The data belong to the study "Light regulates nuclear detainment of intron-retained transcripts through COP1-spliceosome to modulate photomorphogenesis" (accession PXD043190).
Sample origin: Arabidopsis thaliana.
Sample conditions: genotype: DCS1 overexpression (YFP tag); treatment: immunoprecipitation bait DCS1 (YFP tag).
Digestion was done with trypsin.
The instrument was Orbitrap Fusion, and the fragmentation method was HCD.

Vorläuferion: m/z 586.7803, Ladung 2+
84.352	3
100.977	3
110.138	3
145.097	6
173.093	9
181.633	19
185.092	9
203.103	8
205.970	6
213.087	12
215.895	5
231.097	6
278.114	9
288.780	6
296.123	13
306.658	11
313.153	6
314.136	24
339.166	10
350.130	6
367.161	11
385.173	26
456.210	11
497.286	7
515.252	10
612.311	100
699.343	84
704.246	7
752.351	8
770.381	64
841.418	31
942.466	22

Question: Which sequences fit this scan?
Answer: {"ETTAASPPRQD": "99%"}

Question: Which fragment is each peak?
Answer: 145.097 internal-TA-CO, 173.093 internal-TA, 185.092 internal-SP, 203.103 a2, 213.087 b2-H2O, 231.097 b2, 306.658 y5²⁺, 314.136 b3-H2O, 385.173 b4-H2O, 456.210 b5-H2O, 612.311 y5, 699.343 y6, 770.381 y7, 841.418 y8, 942.466 y9

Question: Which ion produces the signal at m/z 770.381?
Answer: Assignment for m/z 770.381: y7, i.e. the last 7 residues (ASPPRQD), charge 1+.

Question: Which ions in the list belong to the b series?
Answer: b2.